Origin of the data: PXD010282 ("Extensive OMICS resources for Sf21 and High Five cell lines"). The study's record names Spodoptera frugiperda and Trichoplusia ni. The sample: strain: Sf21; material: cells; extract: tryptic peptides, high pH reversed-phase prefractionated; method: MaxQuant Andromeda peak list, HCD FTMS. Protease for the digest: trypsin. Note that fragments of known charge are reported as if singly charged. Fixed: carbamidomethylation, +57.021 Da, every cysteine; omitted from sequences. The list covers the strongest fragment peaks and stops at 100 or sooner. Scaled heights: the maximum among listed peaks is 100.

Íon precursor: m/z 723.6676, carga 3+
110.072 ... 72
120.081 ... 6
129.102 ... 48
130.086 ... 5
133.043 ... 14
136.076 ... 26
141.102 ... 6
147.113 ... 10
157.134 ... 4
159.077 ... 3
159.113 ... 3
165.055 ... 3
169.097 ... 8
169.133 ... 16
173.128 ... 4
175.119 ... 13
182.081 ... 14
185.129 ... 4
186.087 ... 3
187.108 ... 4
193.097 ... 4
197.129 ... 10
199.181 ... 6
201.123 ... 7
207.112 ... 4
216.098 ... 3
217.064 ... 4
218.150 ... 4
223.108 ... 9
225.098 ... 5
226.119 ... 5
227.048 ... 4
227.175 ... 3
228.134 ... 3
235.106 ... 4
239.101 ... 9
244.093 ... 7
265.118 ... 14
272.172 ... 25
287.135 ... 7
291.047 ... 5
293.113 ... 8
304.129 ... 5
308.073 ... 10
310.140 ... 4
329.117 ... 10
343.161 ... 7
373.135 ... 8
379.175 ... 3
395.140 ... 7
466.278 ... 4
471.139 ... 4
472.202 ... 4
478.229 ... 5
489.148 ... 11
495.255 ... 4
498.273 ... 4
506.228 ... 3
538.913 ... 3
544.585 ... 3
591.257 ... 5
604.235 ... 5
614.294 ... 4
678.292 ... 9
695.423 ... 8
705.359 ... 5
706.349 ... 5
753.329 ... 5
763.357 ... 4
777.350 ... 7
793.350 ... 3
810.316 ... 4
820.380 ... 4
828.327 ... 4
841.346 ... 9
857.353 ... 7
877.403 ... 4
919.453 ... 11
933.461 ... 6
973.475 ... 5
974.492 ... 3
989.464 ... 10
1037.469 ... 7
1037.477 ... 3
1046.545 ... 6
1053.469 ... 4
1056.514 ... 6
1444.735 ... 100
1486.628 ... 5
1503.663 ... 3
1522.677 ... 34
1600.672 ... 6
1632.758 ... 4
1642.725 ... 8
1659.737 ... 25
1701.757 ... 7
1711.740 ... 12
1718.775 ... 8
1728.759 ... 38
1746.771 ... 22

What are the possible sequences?
KNEEVYGVHSTYDHSLAGY
Probability: 0.99
Other candidates: n/a

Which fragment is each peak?
110.07 → imm H
136.08 → imm Y
182.08 → y_1
226.12 → b_2-NH3
239.10 → y_2
310.14 → y_3
373.14 → int NEE
472.20 → int NEEV
753.33 → b_13-NH3(2+)
763.36 → b_6
820.38 → b_7
919.45 → b_8
1056.51 → b_9
1522.68 → b_13
1642.73 → b_14-NH3
1659.74 → b_14
1718.78 → a_15
1728.76 → b_15-H2O
1746.77 → b_15

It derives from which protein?
Ataxin-2-like protein isoform X1 (LOC118275231, A0A9R0EVJ8, Spodoptera frugiperda), residues 182 to 200 (shared; other genes: 2).

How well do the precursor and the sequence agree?
The m/z calculates to 723.6676, so the error is 0.0 ppm.

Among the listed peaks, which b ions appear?
b6, b7, b8, b9, b13, b14 and b15.